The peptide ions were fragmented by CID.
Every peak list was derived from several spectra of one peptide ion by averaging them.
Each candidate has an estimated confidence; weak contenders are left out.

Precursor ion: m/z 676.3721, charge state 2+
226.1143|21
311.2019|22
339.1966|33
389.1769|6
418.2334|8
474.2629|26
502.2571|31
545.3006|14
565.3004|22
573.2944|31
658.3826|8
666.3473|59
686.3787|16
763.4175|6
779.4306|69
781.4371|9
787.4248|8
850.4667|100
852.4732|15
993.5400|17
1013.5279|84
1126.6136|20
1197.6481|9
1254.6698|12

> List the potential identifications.
PGALYALTFAATR
Estimated probability: 99%

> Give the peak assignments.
[(226.1143, "b3"), (311.2019, "a4"), (339.1966, "b4"), (418.2334, "y4"), (474.2629, "a5"), (502.2571, "b5"), (545.3006, "a6"), (565.3004, "y5"), (573.2944, "b6"), (658.3826, "a7"), (666.3473, "y6"), (686.3787, "b7"), (779.4306, "y7"), (787.4248, "b8"), (850.4667, "y8"), (1013.5279, "y9"), (1126.6136, "y10"), (1197.6481, "y11"), (1254.6698, "y12")]

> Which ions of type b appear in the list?
b3, b4, b5, b6, b7 and b8.

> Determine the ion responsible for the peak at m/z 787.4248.
mz=787.4248; ion=b8; description=the first 8 residues (PGALYALT), charge 1+